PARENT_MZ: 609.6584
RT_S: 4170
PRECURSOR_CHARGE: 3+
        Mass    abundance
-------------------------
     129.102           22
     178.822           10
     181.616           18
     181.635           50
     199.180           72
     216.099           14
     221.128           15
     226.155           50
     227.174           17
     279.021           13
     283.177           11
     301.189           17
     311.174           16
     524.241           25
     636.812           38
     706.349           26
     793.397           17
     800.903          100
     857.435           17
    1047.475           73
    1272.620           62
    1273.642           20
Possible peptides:
1. IIGGTIPKPEDAPESFR, 90%
Mods: none
Chemical formula: C82H131N21O26
Precursor mass error: -2.2 ppm
Specificity: one end was not made by the enzyme
Order not fixed by the main ion series: G3-I6, P7-K8, P9-D11, A12-R17
Matched peaks:
- a2, 199.180
- internal-GGT, 216.099
- internal-PK, 226.155
- b2, 227.174
- y9²⁺, 524.241
- y11²⁺, 636.812
- y6, 706.349
- y15²⁺, 800.903
- y16²⁺, 857.435
- y9, 1047.475
- y11, 1272.620

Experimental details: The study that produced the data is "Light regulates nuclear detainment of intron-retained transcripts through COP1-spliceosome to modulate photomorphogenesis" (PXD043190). The sample analysed here came from Arabidopsis thaliana. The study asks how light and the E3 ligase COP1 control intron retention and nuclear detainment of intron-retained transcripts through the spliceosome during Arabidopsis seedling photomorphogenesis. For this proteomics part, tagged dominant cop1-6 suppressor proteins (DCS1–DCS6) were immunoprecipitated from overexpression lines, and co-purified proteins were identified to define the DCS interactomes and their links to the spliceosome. Experimental condition: genotype: DCS2 overexpression (YFP tag); treatment: immunoprecipitation bait DCS2 (YFP tag). The digesting enzyme was trypsin. Fragmentation: HCD; instrument: Orbitrap Fusion.